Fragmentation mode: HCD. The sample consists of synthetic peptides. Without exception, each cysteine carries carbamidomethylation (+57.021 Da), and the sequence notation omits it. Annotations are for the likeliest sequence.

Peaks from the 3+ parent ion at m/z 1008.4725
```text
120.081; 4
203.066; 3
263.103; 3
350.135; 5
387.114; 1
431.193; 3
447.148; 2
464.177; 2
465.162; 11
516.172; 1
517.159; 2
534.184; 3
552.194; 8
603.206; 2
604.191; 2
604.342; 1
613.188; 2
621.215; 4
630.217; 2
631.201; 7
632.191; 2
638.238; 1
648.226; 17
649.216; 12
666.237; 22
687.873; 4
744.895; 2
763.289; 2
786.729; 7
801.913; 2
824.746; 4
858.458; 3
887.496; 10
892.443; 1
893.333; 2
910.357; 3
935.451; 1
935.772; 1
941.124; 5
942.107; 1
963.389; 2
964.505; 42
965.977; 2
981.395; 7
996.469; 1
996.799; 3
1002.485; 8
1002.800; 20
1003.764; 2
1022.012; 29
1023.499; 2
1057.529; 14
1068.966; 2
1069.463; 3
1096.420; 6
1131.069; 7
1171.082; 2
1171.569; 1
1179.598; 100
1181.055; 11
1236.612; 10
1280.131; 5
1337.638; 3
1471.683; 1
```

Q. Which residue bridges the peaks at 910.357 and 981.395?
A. Difference 71.038, in line with alanine (A) (residue mass 71.037).

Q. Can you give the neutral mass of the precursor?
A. That works out to 3022.396 Da: (m/z − 1.00728) × 3.

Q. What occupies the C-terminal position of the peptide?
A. Arginine, written R.

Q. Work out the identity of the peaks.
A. y5 (604.342), y8 +PSV (887.496), y12++ (687.873), y13++ +N (744.895), y14++ +N (801.913), y15++ +L (858.458), y17++ +PD (964.505), y18++ +D (1022.012), y19++ +A (1057.529), y20++ +F (1131.069), y21++ +P (1179.598), y22++ +N (1236.612), y23++ +S (1280.131), y24++ +D (1337.638), y25+++ +F (941.124), b2 +SD (203.066), b3 +F (350.135), b4 +D (465.162), b5 +S (552.194), b6 +N (666.237), b7 +P (763.289), b8 +F (910.357), b9 +A (981.395), b10 +D (1096.420), b19++ (1068.966), y21-NH3++ (1171.082), b4-H2O (447.148), b5-H2O (534.184), b6-H2O (648.226), b6-NH3 (649.216), b8-NH3 (893.333), b9-H2O (963.389), a6 (638.238), p-NH3+++ (1002.800), internal DF (263.103), internal PFAD (431.193), internal FDSN (464.177), immonium F (120.081), b19++ isotope (1069.463)

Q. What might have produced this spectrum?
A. SDFDSNPFADPDLNNPFKDPSVTQVTR (near certain)